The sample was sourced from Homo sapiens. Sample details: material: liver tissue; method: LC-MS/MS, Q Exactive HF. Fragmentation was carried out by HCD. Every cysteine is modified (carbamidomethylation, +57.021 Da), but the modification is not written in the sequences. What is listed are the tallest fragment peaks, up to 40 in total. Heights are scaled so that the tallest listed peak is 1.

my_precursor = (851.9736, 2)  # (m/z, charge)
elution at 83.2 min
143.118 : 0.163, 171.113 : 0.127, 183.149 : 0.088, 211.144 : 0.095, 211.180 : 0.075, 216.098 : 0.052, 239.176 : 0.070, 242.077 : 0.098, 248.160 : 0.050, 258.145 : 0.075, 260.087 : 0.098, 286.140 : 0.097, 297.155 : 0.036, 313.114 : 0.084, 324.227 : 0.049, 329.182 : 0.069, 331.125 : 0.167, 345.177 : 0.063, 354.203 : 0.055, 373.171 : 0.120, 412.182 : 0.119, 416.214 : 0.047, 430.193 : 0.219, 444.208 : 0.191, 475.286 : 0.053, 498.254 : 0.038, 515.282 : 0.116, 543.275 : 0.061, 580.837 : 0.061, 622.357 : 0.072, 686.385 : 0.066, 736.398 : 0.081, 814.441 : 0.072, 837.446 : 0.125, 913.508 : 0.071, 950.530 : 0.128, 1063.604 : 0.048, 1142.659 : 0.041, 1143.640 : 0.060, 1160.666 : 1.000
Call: AVDSGIPLLTNFQVTK
Reliability: secure
Other candidates: n/a
Precursor mass error: +1.5 ppm
Bonds covered: 12 of 15
Protein: Carbamoyl-phosphate synthase [ammonia], mitochondrial (CPS1, P31327)
Measured neutral mass: 1701.933 Da
Stretches of unproven order: A1-V2, Q13-V14, T15-K16
Peak labels:
* 1160.67 = y10
* 430.19 = b5
* 143.12 = a2
* 950.53 = y8
* 171.11 = b2
* 837.45 = y7
* 373.17 = b4
* 412.18 = b5-18
* 515.28 = a6
* 242.08 = internal-DSG-18
* 260.09 = internal-DSG
* 286.14 = b3
* 211.14 = internal-IP
* 183.15 = internal-IP-28
* 736.40 = y6
* 258.15 = a3
* 622.36 = y5
* 329.18 = internal-LTN
* 686.39 = internal-PLLTNF
* 345.18 = a4
* 543.28 = b6
* 580.84 = y10^2
* 1143.64 = y10-17
* 475.29 = y4
* 216.10 = internal-TN
* 248.16 = y2
* 324.23 = internal-IPL
* 1063.60 = y9
* 1142.66 = y10-18